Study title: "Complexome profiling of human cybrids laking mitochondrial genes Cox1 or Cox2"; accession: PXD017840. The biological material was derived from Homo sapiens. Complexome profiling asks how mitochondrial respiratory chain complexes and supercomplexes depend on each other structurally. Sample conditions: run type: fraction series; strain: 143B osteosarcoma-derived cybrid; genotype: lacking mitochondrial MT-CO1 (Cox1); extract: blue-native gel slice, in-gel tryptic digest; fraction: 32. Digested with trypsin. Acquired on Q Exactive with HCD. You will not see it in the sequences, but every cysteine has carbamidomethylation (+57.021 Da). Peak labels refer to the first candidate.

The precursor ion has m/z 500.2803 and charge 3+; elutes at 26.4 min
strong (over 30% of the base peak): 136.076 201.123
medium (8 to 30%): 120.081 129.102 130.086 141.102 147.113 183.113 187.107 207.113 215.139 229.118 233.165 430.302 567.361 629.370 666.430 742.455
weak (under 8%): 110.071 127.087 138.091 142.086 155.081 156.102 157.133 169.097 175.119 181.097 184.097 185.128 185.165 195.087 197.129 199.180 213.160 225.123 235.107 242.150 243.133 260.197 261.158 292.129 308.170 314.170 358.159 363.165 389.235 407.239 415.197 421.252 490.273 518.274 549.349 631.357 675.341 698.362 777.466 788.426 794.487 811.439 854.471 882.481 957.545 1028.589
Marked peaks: 147.11 y1 +K, 260.20 y2 +L, 430.30 y4 +GL, 567.36 y5 +H, 666.43 y6 +V, 794.49 y7 +Q, 957.55 y8 +Y, 1028.59 y9 +A, 229.12 b2 +DL, 358.16 b3 +E, 129.10 y1-H2O, 130.09 y1-NH3, 777.47 y7-NH3, 389.24 y7-NH3^2, 201.12 a2, 157.13 int LA-CO, 185.13 int LA, 195.09 int HG, 207.11 int AY-CO, 215.14 int LE-CO, 225.12 int LE-H2O, 235.11 int AY, 243.13 int LE, 292.13 int YQ, 308.17 int HGL, 314.17 int ELA, 363.17 int AYQ, 407.24 int VHGL, 421.25 int HGLL, 110.07 imm. H, 136.08 imm. Y
Leading candidate: DLELAYQVHGLLK (confidence 0.99)
Modifications: none; Formula: C69H111N17O20; Explained intensity: 66%; Protein match: Small ribosomal subunit protein mS39 (PTCD3, Q96EY7); Position in protein: 428-440; Protein's organism: Homo sapiens